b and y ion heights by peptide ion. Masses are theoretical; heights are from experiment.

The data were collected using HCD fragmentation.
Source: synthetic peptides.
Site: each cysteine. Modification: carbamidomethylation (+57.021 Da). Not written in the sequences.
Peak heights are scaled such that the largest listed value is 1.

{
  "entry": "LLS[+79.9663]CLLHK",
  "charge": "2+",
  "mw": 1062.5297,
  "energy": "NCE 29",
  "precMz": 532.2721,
  "mz_array": [147.113, 227.175, 284.172, 394.174, 397.256, 419.188, 475.730, 510.340, 670.370, 837.369, 917.431, 950.453],
  "intensity_array": [0.430, 0.520, 0.490, 0.110, 0.220, 0.200, 0.110, 0.120, 0.390, 1.000, 0.110, 0.090],
  "ion": ["y1", "b2", "y2", "b3", "y3", "y6 2+", "y7 2+", "y4", "y5", "y6", "b7", "y7"]
}

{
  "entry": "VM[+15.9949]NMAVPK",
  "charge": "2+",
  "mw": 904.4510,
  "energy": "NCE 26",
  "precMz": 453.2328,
  "mz_array": [147.113, 244.166, 247.111, 343.234, 361.154, 403.699, 414.271, 492.194, 545.312, 563.232, 659.354, 662.300, 806.390],
  "intensity_array": [0.070, 1.000, 0.200, 0.080, 0.080, 0.120, 0.080, 0.050, 0.070, 0.210, 0.510, 0.070, 0.280],
  "ion": ["y1", "y2", "b2", "y3", "b3", "y7 2+", "y4", "b4", "y5", "b5", "y6", "b6", "y7"]
}

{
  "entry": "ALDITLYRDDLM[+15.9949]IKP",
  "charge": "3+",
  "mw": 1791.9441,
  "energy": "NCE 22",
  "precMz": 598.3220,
  "mz_array": [116.071, 185.128, 244.166, 300.155, 413.239, 502.266, 514.287, 583.797, 640.339, 690.863, 747.405, 804.919, 861.461],
  "intensity_array": [0.030, 0.200, 0.010, 0.140, 0.030, 0.010, 0.020, 0.060, 0.070, 0.290, 0.170, 1.000, 0.040],
  "ion": ["y1", "b2", "y2", "b3", "b4", "y8 2+", "b5", "y9 2+", "y10 2+", "y11 2+", "y12 2+", "y13 2+", "y14 2+"]
}

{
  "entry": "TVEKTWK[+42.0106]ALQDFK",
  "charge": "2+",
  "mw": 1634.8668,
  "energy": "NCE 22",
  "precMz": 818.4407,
  "mz_array": [147.113, 201.123, 294.181, 330.166, 409.208, 458.261, 537.267, 559.309, 650.351, 653.861, 718.383, 721.388, 745.388, 891.493, 915.493, 986.531, 1077.573, 1099.615, 1178.620, 1227.673, 1306.715, 1342.700, 1435.758, 1489.769],
  "intensity_array": [0.150, 0.220, 1.000, 0.150, 0.310, 0.170, 0.240, 0.180, 0.230, 0.430, 0.680, 0.350, 0.180, 0.190, 0.280, 0.120, 0.340, 0.220, 0.460, 0.150, 0.060, 0.470, 0.050, 0.050],
  "ion": ["y1", "b2", "y2", "b3", "y3", "b4", "y4", "b5", "y5", "y10 2+", "y11 2+", "y6", "b6", "y7", "b7", "b8", "y8", "b9", "y9", "b10", "y10", "b11", "y11", "b12"]
}